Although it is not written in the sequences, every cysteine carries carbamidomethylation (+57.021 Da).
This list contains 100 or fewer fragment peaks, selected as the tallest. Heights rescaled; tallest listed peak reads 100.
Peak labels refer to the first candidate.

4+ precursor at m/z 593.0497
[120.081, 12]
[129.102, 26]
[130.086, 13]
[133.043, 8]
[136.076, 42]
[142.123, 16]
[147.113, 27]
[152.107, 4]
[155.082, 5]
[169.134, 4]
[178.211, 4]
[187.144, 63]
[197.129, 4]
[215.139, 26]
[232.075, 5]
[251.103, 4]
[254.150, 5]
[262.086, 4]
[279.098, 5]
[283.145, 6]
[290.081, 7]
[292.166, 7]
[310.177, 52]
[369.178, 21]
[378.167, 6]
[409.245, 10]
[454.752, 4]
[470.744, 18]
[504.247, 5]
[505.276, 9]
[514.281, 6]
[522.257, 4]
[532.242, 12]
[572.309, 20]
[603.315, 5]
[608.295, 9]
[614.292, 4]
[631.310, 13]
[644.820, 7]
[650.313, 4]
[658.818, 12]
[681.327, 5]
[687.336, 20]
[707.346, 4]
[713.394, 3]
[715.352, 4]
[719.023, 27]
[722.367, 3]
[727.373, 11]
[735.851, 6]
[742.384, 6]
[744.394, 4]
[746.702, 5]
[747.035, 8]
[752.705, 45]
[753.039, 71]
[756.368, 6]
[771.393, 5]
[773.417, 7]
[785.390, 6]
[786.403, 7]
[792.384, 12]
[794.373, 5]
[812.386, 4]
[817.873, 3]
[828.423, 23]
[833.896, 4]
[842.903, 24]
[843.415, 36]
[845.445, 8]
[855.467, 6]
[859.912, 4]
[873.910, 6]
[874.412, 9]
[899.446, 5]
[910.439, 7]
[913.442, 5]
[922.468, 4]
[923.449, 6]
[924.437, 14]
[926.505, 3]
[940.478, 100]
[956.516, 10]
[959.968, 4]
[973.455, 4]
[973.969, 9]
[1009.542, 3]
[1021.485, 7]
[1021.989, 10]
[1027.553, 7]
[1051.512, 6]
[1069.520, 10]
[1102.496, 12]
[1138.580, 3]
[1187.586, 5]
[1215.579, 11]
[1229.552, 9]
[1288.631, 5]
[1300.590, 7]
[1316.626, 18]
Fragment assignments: nothing assigned
Putative peptide: unassigned
Observed mass: 2368.170 Da

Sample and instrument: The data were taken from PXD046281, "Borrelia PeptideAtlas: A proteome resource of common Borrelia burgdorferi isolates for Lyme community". The material is from Borreliella burgdorferi. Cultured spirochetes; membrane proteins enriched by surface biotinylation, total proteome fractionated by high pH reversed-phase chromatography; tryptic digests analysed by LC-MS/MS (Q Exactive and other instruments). Sample conditions: run type: fraction series; strain: B31-5A4; extract: total proteome, high pH reversed-phase fractionation; fraction: fraction 2.